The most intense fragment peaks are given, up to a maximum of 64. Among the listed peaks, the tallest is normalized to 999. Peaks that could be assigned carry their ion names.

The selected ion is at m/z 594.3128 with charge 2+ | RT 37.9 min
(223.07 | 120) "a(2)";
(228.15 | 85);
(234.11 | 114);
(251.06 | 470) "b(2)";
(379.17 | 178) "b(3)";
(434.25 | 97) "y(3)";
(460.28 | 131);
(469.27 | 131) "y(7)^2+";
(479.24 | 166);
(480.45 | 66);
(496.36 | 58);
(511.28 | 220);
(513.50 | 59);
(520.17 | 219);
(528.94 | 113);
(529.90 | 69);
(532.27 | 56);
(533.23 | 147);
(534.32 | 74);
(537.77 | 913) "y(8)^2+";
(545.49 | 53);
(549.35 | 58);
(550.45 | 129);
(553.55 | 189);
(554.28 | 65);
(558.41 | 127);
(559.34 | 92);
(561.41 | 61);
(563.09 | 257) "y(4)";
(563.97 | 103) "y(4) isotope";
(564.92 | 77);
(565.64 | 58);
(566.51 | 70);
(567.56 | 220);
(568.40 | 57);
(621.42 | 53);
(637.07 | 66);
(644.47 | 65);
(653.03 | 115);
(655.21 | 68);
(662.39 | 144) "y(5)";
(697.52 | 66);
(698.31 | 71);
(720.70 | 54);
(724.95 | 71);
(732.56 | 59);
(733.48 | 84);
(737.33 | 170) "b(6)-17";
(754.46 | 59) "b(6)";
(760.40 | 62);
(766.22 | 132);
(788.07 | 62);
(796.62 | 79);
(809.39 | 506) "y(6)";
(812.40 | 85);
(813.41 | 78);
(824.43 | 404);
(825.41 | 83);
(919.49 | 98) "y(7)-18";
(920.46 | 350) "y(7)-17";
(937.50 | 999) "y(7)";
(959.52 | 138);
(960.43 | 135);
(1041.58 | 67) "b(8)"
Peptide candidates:
1. IHQFVEC(pam)LK: fair
Observed mass: 1186.611 Da

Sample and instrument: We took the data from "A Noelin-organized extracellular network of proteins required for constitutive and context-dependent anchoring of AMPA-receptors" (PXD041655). Species listed for the study: Mus musculus and Rattus norvegicus. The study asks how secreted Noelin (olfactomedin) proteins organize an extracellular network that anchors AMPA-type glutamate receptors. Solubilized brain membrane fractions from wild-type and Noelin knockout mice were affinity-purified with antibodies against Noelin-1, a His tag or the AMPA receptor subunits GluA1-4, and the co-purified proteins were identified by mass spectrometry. Sample details: method: Orbitrap Elite, nanoLC-MS/MS, CID top-10, positive; genotype: wild type; treatment: affinity purification with anti-GluA1-4 antibody mix. The protease used was trypsin. MS/MS fragmentation: CID. Fragment masses are of low resolution, good to about 0.5 m/z.